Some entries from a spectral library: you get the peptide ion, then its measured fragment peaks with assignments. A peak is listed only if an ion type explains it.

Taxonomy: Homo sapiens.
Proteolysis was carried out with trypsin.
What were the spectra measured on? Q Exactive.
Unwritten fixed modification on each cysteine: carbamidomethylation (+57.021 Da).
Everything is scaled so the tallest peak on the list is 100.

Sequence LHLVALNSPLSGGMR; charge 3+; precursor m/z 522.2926
507.236(100%) y5, 620.318(56%) y6, 717.369(55%) y7, 534.341(51%) b5, 175.120(39%) y1, 251.151(36%) b2, 364.235(25%) b3, 647.426(22%) b6, 420.204(22%) y4, 506.345(13%) a5
804.404(10%) y8, 350.181(10%) y7-H2O²⁺
ID confidence: 99%